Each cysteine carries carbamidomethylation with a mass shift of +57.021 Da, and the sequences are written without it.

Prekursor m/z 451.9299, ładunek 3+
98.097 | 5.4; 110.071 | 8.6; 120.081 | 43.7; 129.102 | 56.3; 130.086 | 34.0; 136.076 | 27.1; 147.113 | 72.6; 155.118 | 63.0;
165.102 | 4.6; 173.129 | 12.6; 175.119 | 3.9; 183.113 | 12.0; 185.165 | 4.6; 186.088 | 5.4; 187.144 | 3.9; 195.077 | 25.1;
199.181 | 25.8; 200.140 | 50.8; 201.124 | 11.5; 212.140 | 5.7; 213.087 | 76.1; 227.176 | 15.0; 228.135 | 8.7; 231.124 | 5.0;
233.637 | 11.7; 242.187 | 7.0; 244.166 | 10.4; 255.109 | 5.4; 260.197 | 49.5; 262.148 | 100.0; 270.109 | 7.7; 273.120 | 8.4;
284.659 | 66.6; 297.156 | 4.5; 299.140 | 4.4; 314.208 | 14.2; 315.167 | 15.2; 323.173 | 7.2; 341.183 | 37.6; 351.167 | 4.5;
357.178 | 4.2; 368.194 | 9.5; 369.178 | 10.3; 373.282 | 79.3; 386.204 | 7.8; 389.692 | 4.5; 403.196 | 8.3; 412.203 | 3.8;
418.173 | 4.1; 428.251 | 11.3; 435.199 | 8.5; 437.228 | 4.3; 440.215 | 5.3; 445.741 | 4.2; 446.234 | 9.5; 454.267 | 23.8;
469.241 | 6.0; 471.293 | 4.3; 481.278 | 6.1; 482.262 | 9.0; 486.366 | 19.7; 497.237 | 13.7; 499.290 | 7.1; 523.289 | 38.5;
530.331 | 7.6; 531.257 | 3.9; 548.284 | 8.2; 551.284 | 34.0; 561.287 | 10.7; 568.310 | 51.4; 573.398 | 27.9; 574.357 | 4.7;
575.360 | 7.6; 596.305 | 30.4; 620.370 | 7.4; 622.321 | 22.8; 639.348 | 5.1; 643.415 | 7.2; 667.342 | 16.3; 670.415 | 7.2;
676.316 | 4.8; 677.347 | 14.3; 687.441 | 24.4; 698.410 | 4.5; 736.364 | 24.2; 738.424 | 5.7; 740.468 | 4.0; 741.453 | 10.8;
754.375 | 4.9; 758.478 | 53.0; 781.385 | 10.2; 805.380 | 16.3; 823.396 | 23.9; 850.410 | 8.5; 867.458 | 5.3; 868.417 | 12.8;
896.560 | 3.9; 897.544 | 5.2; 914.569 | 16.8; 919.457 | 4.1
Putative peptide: N[Deamidated]FKFKDSLLLK, 99%
PTMs: deamidation on N1
Molecular formula: C65H104N14O17
Calculated monoisotopic mass: 1352.7704 Da
Matched intensity: 26%
Bond coverage: 5 of 10
Stretches of unproven order: N1-D6
Matched peaks:
immonium F 120.081
y1-H2O 129.102
y1-NH3 130.086
y1 147.113
y3^2 187.144
y2-H2O 242.187
y2 260.197
int SLL 314.208
y3 373.282
y4 486.366
y5 573.398
y6-H2O 670.415
b6 781.385
b7-H2O 850.410
b7 868.417

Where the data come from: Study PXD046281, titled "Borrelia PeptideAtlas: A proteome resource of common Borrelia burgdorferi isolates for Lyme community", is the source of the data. The sample was taken from Borreliella burgdorferi. Proteome resource for common Borrelia burgdorferi isolates, built from total proteome, secretome and membrane proteome datasets of laboratory and infective isolates grown under different conditions. These runs cover B31 in stationary phase, surface-biotinylated membrane proteome of B31-5A4, and a high pH fractionated total proteome of B31-5A4. Sample conditions: run type: fraction series; strain: B31-5A4; extract: total proteome, high pH reversed-phase fractionation; fraction: fraction 7.